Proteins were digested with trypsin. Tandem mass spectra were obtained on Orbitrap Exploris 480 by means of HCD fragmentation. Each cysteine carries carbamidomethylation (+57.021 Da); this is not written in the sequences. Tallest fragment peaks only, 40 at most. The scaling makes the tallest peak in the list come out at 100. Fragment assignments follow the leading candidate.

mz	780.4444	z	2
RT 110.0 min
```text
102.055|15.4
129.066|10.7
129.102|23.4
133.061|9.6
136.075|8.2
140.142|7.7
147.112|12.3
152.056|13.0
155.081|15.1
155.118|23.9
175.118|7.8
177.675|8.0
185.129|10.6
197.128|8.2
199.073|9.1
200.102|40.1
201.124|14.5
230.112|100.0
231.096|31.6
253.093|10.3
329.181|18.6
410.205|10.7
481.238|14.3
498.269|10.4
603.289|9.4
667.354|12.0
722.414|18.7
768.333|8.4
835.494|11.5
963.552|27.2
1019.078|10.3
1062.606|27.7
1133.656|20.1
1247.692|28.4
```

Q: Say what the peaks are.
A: 102.055 [E immonium]; 129.066 [b2]; 129.102 [y1-H2O]; 136.075 [Y immonium]; 147.112 [y1]; 200.102 [b3]; 410.205 [b5-NH3]; 481.238 [b6-NH3]; 498.269 [b6]; 722.414 [y6]; 835.494 [y7]; 963.552 [y8]; 1062.606 [y9]; 1133.656 [y10]; 1247.692 [y11]

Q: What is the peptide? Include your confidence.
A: GAALNAVQIAEYLVK (prob. 99%)

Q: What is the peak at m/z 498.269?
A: At m/z 498.269 the ion is b6, which denotes the first 6 residues (GAALNA), charge 1+.

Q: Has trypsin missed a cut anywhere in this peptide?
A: No missed cleavages.

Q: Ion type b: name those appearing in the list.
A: b2, b3 and b6.

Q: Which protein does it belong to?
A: Aspartate-semialdehyde dehydrogenase (asd, A0A6N2X5W9, Bacteroides intestinalis), residues 317 to 331.